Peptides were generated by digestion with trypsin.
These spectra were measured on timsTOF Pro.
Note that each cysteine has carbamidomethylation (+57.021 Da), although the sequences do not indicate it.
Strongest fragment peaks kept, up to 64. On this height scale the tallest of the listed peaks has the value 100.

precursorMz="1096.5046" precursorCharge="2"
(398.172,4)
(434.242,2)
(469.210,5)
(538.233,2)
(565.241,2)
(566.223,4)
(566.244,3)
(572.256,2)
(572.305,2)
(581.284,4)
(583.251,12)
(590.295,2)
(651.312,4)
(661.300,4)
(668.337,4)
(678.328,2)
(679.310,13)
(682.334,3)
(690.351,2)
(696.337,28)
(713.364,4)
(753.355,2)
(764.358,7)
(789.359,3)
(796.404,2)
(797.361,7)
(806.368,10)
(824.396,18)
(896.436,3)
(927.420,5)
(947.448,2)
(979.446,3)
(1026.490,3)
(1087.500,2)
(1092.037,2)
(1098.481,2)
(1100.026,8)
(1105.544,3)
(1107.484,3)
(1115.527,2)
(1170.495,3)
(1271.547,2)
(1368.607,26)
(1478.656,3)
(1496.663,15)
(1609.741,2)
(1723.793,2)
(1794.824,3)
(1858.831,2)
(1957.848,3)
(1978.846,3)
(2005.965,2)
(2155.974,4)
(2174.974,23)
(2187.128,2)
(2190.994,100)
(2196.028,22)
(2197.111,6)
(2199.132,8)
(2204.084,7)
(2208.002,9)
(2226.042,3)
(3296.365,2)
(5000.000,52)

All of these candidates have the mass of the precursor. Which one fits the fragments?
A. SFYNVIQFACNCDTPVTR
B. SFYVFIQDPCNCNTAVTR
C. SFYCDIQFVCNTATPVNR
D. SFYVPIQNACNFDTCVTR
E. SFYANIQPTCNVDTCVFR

It is E, SFYANIQPTCNVDTCVFR.

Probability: 0.99
Assigned peaks:
ion	m/z
b3	398.17
b4	469.21
b5-H2O	565.24
b5-NH3	566.22
y4	581.28
b5	583.25
a6	668.34
b6-H2O	678.33
b6-NH3	679.31
y5	682.33
b6	696.34
a7	796.40
y6	797.36
b7	824.40
y7	896.44
y16++	979.45
p-H2O++	1087.50
y9	1170.50
y10	1271.55
y11	1368.61
y12-H2O	1478.66
y12	1496.66
y13	1609.74
y14	1723.79
y15	1794.82